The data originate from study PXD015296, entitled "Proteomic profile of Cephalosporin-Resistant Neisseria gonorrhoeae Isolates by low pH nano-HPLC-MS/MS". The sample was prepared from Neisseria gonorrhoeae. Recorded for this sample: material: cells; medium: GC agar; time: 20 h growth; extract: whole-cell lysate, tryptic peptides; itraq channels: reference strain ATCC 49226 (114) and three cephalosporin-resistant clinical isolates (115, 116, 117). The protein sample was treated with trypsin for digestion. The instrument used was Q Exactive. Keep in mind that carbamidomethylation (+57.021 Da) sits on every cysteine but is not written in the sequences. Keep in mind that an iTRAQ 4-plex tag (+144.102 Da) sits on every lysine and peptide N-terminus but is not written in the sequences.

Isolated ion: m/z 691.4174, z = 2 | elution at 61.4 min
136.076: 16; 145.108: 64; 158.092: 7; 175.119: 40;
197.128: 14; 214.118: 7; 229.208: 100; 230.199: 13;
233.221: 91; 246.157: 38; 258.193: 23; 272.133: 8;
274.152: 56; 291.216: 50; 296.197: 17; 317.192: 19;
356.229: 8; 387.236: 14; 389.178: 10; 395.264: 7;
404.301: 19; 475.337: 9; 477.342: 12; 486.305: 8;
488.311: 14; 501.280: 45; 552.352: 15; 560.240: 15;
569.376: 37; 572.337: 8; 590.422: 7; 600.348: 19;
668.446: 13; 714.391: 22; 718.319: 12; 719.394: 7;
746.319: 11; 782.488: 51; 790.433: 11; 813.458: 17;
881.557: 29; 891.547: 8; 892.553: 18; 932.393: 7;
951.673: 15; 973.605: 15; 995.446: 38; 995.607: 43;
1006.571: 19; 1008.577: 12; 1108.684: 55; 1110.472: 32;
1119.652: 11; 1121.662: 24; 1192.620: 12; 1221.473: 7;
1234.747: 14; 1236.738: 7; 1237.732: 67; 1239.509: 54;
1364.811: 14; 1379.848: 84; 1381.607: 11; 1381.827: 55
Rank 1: EINVNVPVVVR
Assignment confidence: 0.99
Modified residues: only the fixed ones
Chemical formula: C59[13C]3H108N17[15N]O17
Precursor mass error: -0.6 ppm
Share of listed intensity explained: 41%
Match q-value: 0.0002
Protein match: Succinate--CoA ligase [ADP-forming] subunit beta (sucC, Q5F878)
Species: Neisseria gonorrhoeae
Peak assignments:
* 175.119 = y1
* 569.376 = y5
* 668.446 = y6
* 782.488 = y7
* 881.557 = y8
* 995.607 = y9
* 1108.684 = y10
* 274.152 = b1
* 387.236 = b2
* 501.280 = b3
* 600.348 = b4
* 714.391 = b5
* 813.458 = b6
* 158.092 = y1-NH3
* 356.229 = y3-NH3
* 552.352 = y5-NH3
* 246.157 = a1
* 1381.827 = prec
* 296.197 = internal VPV
* 395.264 = internal VPVV
* 145.108 = whole tag